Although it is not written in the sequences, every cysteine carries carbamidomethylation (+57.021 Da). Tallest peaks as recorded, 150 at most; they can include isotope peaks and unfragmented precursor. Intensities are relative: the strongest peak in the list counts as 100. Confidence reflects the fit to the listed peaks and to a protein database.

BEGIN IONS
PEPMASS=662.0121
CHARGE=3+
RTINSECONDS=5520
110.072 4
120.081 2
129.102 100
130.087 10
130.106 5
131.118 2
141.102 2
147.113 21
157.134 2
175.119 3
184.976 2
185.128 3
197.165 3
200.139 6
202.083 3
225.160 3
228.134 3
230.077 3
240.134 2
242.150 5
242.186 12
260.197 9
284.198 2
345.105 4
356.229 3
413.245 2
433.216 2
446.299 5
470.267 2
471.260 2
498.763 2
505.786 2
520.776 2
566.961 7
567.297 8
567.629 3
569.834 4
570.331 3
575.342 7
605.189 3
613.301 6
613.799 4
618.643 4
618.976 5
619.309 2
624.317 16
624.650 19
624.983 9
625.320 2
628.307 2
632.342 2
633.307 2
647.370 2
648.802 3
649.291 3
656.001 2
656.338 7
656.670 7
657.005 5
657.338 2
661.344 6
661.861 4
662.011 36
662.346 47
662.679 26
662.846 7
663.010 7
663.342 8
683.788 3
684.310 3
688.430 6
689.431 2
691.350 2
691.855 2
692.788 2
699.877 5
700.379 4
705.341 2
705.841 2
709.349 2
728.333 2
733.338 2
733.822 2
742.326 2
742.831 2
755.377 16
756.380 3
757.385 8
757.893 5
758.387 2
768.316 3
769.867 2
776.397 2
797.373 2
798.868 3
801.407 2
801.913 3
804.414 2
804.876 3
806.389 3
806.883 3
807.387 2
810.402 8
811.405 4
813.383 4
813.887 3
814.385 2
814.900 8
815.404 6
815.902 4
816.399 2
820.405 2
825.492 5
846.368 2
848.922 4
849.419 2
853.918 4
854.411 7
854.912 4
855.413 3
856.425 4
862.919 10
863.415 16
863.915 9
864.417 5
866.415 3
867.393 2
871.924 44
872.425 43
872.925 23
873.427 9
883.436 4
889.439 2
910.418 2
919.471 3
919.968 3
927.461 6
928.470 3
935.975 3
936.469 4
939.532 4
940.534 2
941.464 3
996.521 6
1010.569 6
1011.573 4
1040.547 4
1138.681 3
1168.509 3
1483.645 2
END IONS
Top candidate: LKNDDMEKANHIESVIK
Est. probability: 0.99
Also possible: none
Mods: none | Calculated monoisotopic mass: 1983.0095 Da | Matched intensity: 75% | Bonds covered: 15 of 16 | Precursor neutral mass: 1983.014 Da | Order not shown by the fragments: M6-E7
Peak identities: 110.072 -> immonium H, 129.102 -> y1-H2O, 130.087 -> y1-NH3, 130.106 -> y1-H2O 13C, 147.113 -> y1, 200.139 -> int. KA, 202.083 -> int. ND-CO, 225.160 -> b2-NH3, 230.077 -> int. ND, 242.186 -> b2, 260.197 -> y2, 345.105 -> int. NDD, 356.229 -> b3, 413.245 -> y7²⁺, 446.299 -> y4, 470.267 -> y8²⁺, 471.260 -> b4, 505.786 -> y9²⁺, 569.834 -> y10²⁺, 570.331 -> y10²⁺ 13C, 575.342 -> y5, 624.317 -> y16³⁺, 624.650 -> y16³⁺ 13C, 624.983 -> y16³⁺ 13C2, 625.320 -> y16³⁺ 13C3, 648.802 -> b11²⁺, 656.001 -> prec-H2O³⁺, 656.338 -> prec-NH3³⁺, 656.670 -> prec-NH3³⁺ 13C, 657.005 -> prec-NH3³⁺ 13C2, 657.338 -> prec-NH3³⁺ 13C3, 662.011 -> prec³⁺, 662.346 -> prec³⁺ 13C, 662.679 -> prec³⁺ 13C2, 663.010 -> prec³⁺ 13C3, 688.430 -> y6, 689.431 -> y6 13C, 691.350 -> y12-NH3²⁺, 691.855 -> y12-NH3²⁺ 13C, 699.877 -> y12²⁺, 700.379 -> y12²⁺ 13C, 705.341 -> b12²⁺, 705.841 -> b12²⁺ 13C, 757.385 -> y13²⁺, 757.893 -> y13²⁺ 13C, 758.387 -> y13²⁺ 13C2, 769.867 -> b13²⁺, 804.876 -> b14-NH3²⁺, 806.389 -> y14-NH3²⁺, 813.383 -> b14²⁺, 813.887 -> b14²⁺ 13C, 814.385 -> b14²⁺ 13C2, 814.900 -> y14²⁺, 815.404 -> y14²⁺ 13C, 815.902 -> y14²⁺ 13C2, 816.399 -> y14²⁺ 13C3, 825.492 -> y7, 846.368 -> b7, 853.918 -> b15-H2O²⁺, 854.411 -> b15-NH3²⁺, 854.912 -> b15-NH3²⁺ 13C, 855.413 -> b15-NH3²⁺ 13C2, 862.919 -> b15²⁺, 863.415 -> y15-NH3²⁺, 863.915 -> y15-NH3²⁺ 13C, 864.417 -> y15-NH3²⁺ 13C2, 871.924 -> y15²⁺, 872.425 -> y15²⁺ 13C, 872.925 -> y15²⁺ 13C2, 873.427 -> y15²⁺ 13C3, 919.471 -> b16²⁺, 919.968 -> b16²⁺ 13C, 927.461 -> y16-NH3²⁺, 935.975 -> y16²⁺, 936.469 -> y16²⁺ 13C, 939.532 -> y8, 940.534 -> y8 13C, 1010.569 -> y9, 1011.573 -> y9 13C, 1138.681 -> y10

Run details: The sample was obtained from Homo sapiens. Note that fragmentation was by HCD.